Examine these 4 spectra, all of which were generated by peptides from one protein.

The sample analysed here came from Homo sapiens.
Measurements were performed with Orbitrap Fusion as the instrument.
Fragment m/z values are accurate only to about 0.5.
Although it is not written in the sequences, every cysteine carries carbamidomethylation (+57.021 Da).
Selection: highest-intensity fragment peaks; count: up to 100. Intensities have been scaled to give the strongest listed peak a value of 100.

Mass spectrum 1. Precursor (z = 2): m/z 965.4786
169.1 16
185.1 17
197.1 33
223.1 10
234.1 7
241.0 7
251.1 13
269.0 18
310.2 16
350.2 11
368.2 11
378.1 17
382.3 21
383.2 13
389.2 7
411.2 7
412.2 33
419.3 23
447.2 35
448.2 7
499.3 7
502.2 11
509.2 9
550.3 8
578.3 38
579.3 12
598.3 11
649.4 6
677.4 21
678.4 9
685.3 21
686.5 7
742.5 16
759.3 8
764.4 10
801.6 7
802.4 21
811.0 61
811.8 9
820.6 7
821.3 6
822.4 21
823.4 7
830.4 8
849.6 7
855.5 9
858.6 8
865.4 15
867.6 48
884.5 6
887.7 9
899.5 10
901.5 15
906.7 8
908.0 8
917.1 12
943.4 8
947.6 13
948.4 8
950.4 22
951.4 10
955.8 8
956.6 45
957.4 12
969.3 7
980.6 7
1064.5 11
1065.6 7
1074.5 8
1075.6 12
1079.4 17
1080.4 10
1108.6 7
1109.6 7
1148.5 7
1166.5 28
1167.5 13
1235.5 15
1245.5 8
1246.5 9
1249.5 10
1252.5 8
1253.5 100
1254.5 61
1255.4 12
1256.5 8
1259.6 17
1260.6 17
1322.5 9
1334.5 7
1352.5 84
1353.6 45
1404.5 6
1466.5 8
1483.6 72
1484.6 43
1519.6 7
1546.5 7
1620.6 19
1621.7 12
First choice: PVLHMVSSEQHSADLNR[+10.0083]
ID confidence: almost certain, 99%
What each peak is:
- y1 +R[+10.0083], 185.1
- y3 +LN, 412.2
- y5 +AD, 598.3
- y6 +S, 685.3
- y7 +H, 822.4
- y8 +Q, 950.4
- y9 +E, 1079.4
- y10 +S, 1166.5
- y11 +S, 1253.5
- y12 +V, 1352.5
- y13 +M, 1483.6
- y13(2+), 742.5
- y14 +H, 1620.6
- y14(2+), 811.0
- y15(2+) +L, 867.6
- y16(2+) +V, 917.1
- b2 +PV, 197.1
- b3 +L, 310.2
- b4 +H, 447.2
- b5 +M, 578.3
- b6 +V, 677.4
- b7 +S, 764.4
- b9 +SE, 980.6
- b10 +Q, 1108.6
- b11 +H, 1245.5
- y4-H2O, 509.2
- y10-H2O, 1148.5
- y11-H2O, 1235.5
- y12-H2O, 1334.5
- y13-NH3, 1466.5
- a2, 169.1
- a6, 649.4
- p-H2O(2+), 956.6
- b4+i, 448.2
- b5+i, 579.3
- b6+i, 678.4
- y6+i, 686.5
- y8+i, 951.4
- y9+i, 1080.4
- y10+i, 1167.5
- y11+i, 1254.5
- y12+i, 1353.6
- y13+i, 1484.6
- y14+i, 1621.7

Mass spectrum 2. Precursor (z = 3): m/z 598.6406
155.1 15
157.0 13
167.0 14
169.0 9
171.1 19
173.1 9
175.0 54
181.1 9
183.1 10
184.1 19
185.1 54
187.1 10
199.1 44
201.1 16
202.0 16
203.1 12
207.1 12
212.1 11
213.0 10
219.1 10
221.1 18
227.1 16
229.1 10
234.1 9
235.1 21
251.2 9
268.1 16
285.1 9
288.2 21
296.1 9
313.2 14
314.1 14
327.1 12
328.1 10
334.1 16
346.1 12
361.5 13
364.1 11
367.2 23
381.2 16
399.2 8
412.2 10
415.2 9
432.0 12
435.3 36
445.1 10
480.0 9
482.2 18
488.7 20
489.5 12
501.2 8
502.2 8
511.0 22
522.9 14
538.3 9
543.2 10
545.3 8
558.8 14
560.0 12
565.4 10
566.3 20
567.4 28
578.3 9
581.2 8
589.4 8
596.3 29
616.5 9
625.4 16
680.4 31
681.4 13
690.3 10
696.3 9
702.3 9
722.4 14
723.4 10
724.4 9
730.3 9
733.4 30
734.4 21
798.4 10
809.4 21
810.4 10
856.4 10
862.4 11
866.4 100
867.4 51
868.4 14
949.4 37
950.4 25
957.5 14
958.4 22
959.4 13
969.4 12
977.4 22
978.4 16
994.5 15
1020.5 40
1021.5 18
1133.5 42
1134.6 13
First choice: TPESFVLASEHNTPVR[+10.0083]
ID confidence: almost certain, 99%
What each peak is:
- y1 +R[+10.0083], 185.1
- y3 +PV, 381.2
- y5 +NT, 596.3
- y6 +H, 733.4
- y7 +E, 862.4
- y8 +S, 949.4
- y9 +A, 1020.5
- y9(2+), 511.0
- y10 +L, 1133.5
- y10(2+), 567.4
- y12(2+) +FV, 690.3
- y14(2+) +ES, 798.4
- b2 +TP, 199.1
- b4 +ES, 415.2
- y1-H2O, 167.0
- b2-H2O, 181.1
- b5-NH3, 545.3
- a2, 171.1
- y8+i, 950.4
- y9+i, 1021.5
- y10+i, 1134.6

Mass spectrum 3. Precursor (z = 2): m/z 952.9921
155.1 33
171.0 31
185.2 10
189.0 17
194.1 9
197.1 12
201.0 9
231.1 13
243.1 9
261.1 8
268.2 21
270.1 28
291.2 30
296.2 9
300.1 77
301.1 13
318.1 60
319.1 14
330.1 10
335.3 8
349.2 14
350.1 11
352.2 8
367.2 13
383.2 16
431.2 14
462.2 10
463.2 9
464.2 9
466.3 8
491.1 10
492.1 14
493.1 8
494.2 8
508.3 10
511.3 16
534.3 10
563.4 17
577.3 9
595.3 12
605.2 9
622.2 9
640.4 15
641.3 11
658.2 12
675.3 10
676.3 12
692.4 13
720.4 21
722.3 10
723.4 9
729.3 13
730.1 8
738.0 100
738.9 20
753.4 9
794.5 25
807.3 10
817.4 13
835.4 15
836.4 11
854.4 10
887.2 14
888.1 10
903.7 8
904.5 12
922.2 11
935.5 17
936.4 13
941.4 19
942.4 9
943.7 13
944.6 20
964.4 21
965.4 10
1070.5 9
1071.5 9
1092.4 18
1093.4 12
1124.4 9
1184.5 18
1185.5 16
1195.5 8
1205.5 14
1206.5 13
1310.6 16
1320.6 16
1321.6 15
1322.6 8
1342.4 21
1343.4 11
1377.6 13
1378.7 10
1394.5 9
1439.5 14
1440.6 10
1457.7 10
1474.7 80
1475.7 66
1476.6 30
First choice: STELPGK[+8.0142]NESTIEQIDK[+8.0142]
ID confidence: almost certain, 99%
What each peak is:
- y1 +K[+8.0142], 155.1
- y2 +D, 270.1
- y3 +I, 383.2
- y4 +Q, 511.3
- y5 +E, 640.4
- y6 +I, 753.4
- y7 +T, 854.4
- y8 +S, 941.4
- y9 +E, 1070.5
- y10 +N, 1184.5
- y11 +K[+8.0142], 1320.6
- y13 +PG, 1474.7
- y13(2+), 738.0
- y14(2+) +L, 794.5
- b2 +ST, 189.0
- b3 +E, 318.1
- b4 +L, 431.2
- b8, 835.4
- b9 +E, 964.4
- b13, 1394.5
- y4-NH3, 494.2
- y13-NH3, 1457.7
- b2-H2O, 171.0
- b3-H2O, 300.1
- b8-H2O, 817.4
- y12 or b13-NH3, 1377.6
- y8+i, 942.4
- b9+i, 965.4
- y10+i, 1185.5
- y11+i, 1321.6
- y13+i, 1475.7

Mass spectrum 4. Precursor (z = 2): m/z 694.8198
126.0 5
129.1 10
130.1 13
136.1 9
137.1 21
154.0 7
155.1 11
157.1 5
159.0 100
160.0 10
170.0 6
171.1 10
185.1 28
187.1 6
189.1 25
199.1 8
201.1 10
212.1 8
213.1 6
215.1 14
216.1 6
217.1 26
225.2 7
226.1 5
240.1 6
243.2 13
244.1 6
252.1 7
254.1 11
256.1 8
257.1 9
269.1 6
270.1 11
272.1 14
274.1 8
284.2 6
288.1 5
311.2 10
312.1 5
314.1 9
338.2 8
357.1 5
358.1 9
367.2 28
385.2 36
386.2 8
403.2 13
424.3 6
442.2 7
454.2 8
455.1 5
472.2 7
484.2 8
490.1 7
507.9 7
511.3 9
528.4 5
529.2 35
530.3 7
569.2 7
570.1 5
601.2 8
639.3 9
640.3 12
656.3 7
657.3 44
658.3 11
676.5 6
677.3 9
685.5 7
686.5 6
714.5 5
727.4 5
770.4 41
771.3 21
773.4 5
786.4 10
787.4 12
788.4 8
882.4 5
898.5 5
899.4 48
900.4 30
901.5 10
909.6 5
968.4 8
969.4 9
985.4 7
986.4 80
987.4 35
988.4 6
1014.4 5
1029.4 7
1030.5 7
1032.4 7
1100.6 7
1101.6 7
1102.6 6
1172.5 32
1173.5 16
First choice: SEWSELQSQER[+10.0083]
ID confidence: almost certain, 99%
What each peak is:
- y1 +R[+10.0083], 185.1
- y2 +E, 314.1
- y3 +Q, 442.2
- y4 +S, 529.2
- y5 +Q, 657.3
- y6 +L, 770.4
- y7 +E, 899.4
- y8 +S, 986.4
- y9 +W, 1172.5
- b2 +SE, 217.1
- b3 +W, 403.2
- b4 +S, 490.1
- y3-H2O, 424.3
- y4-H2O, 511.3
- y5-H2O, 639.3
- y5-NH3, 640.3
- y7-NH3, 882.4
- y8-H2O, 968.4
- y8-NH3, 969.4
- b2-H2O, 199.1
- b3-H2O, 385.2
- b4-H2O, 472.2
- b5-H2O, 601.2
- a2, 189.1
- imm W, 159.0
- b3-H2O+i, 386.2
- y4+i, 530.3
- y5+i, 658.3
- y6+i, 771.3
- y7+i, 900.4
- y8+i, 987.4
- y9+i, 1173.5

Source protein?
Tyrosine-protein phosphatase non-receptor type 12 (PTPN12, Q05209).

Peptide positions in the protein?
PVLHMVSSEQHSADLNR (391-407), STELPGKNESTIEQIDK (412-428), TPESFVLASEHNTPVR (681-696), SEWSELQSQER (697-707).

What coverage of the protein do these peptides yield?
8% (61 of 780 residues).